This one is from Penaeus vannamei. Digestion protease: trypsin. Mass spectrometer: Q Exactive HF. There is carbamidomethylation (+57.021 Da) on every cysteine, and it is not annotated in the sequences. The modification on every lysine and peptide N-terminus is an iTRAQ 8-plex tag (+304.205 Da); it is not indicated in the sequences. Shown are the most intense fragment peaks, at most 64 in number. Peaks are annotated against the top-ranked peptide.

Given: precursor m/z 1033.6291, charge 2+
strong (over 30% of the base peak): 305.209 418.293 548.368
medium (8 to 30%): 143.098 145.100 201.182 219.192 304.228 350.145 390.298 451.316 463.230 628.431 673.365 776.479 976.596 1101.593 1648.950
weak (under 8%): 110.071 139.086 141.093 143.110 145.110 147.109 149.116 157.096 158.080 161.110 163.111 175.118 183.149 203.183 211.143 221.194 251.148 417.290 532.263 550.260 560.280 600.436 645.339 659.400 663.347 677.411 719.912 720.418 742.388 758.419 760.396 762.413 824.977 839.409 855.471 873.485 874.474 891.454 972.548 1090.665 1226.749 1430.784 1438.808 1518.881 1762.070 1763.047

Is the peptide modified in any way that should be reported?
No reportable modification.

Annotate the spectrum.
110.071 imm(H) | 183.149 internal PL-CO | 211.143 internal PL | 251.148 internal HI | 305.209 whole tag | 350.145 internal PDH | 390.298 a1 | 418.293 b1 | 451.316 y1 | 463.230 internal LPDH | 548.368 y2 | 550.260 internal PDHIS | 560.280 internal PLPDH | 600.436 a3 | 628.431 b3 | 659.400 y3-H2O | 663.347 internal PDHISI | 673.365 internal PLPDHI | 677.411 y3 | 719.912 y10++ | 720.418 y10++ iso1 | 776.479 y4 | 824.977 y12++ | 976.596 y6 | 1438.808 y10 | 1518.881 b11 | 1648.950 y12

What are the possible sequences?
IPLPDHISIVEPK
Probability: 0.99

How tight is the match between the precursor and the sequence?
theoretical_mz=1033.6271; error=+1.9 ppm.